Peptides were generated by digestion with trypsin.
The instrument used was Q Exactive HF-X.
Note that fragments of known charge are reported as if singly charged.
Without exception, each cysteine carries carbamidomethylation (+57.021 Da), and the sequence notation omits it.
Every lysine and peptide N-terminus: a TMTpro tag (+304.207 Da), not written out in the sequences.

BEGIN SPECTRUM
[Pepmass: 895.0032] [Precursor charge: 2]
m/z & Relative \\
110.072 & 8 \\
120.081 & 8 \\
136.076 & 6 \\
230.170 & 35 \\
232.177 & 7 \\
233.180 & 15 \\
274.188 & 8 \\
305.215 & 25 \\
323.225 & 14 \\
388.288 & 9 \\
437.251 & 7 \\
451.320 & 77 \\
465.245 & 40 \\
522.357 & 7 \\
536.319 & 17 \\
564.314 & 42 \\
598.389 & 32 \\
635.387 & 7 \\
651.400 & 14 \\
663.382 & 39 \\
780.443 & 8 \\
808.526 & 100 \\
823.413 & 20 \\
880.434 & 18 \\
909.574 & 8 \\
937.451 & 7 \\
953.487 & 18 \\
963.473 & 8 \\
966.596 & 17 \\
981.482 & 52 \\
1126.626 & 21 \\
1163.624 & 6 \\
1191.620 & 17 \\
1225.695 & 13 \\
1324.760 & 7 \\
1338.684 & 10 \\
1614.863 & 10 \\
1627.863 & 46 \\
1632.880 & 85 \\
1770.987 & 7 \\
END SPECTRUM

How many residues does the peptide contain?
Its length is 10 residues.

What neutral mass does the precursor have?
Result 1787.992 Da; calc: (m/z − 1.00728) × 2.

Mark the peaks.
y1 at 451.320; y2 at 598.389; y4 at 808.526; y5 at 909.574; y6 at 966.596; y7 at 1126.626; y8 at 1225.695; y9 at 1324.760; b1 at 465.245; b2 at 564.314; b3 at 663.382; b4 at 823.413; b5 at 880.434; b6 at 981.482; b8 at 1191.620; b9 at 1338.684; b6-H2O at 963.473; a1 at 437.251; a2 at 536.319; a3 at 635.387; a6 at 953.487; a8 at 1163.624; imm. F at 120.081; cleaved tag at 305.215

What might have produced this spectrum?
#1 CVVCGTPLFK (confidence 0.99)

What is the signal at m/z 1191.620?
Peak at m/z 1191.620, assigned b8: the first 8 residues (CVVCGTPL), charge 1+.

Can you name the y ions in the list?
y1, y2, y4, y5, y6, y7, y8 and y9.

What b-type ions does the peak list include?
b1, b2, b3, b4, b5, b6, b8 and b9.